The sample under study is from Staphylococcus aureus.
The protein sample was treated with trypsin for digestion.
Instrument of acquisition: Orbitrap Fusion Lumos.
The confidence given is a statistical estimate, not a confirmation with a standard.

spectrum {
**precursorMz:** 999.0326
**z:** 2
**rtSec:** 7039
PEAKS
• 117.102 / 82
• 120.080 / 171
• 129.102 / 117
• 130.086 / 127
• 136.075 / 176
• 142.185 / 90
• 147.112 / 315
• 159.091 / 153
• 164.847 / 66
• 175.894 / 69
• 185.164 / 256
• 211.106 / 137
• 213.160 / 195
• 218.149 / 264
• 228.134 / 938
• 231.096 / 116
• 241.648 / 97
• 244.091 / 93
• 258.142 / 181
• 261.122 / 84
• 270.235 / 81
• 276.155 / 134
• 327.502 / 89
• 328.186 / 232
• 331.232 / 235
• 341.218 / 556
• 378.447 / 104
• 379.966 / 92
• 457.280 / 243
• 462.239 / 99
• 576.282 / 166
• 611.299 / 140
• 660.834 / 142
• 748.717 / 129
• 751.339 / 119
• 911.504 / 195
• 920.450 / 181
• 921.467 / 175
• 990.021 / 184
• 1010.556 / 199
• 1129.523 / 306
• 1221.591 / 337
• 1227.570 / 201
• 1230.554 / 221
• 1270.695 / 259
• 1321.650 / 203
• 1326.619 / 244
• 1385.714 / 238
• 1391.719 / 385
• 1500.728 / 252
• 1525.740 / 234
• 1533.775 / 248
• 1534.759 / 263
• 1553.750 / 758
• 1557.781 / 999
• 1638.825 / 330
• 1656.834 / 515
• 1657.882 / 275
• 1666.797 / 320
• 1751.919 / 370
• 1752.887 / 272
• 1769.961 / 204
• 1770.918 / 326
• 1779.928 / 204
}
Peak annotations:
m/z 120.080: immonium F
m/z 129.102: y1-H2O
m/z 130.086: y1-NH3
m/z 147.112: y1
m/z 185.164: internal LV-CO
m/z 211.106: b2-NH3
m/z 213.160: internal LV
m/z 218.149: y2
m/z 228.134: b2
m/z 331.232: y3
m/z 341.218: b3
m/z 990.021: precursor-H2O 2+
m/z 1010.556: y9
m/z 1270.695: y11
m/z 1385.714: y12
m/z 1500.728: y13
m/z 1525.740: a14
m/z 1553.750: b14
m/z 1557.781: y14
m/z 1638.825: y15-H2O
m/z 1656.834: y15
m/z 1666.797: b15
m/z 1751.919: y16-H2O
m/z 1752.887: y16-NH3
m/z 1769.961: y16
m/z 1779.928: b16
Candidate peptides: {"VQLVGDDLFVTNTEILAK + a sodium ion in place of a proton (+21.982 Da) (site open)": "90%"}
Measured neutral mass: 1996.051 Da